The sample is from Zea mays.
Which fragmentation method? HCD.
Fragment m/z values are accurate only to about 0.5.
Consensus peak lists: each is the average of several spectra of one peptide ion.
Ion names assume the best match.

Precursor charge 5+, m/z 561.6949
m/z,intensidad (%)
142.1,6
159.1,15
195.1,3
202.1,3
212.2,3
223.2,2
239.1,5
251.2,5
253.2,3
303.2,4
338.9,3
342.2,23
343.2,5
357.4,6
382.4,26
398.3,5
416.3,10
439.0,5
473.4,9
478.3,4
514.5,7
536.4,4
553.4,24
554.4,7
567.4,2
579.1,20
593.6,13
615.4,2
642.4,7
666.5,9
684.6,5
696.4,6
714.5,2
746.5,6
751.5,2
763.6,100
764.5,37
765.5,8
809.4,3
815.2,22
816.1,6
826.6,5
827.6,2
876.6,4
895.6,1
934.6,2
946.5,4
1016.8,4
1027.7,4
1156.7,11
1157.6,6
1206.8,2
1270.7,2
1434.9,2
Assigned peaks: y2 (303.2); y3 (416.3); y4 (553.4); y5 (666.5); y6 (763.6); y6++ (382.4); y7 (876.6); y7++ (439.0); y10 (1206.8); y12 (1434.9); y17++ (1016.8); b5 (642.4); y4-NH3 (536.4); y6-NH3 (746.5); b4-NH3 (478.3); y12-H2O+++ or y12-NH3+++ (473.4); imm. W (159.1); y4 isotope (554.4); y6 isotope (764.5)
Proposed sequence: NWPPFMPIIHHDISNEIPIHLQR - 95%
Calculated mass: 2803.4381 Da
Intensity explained: 57%
Cleavages seen: 10 of 22
Stretches of unproven order: N1-F5, P7-H11, D12-I13, S14-E16, Q22-R23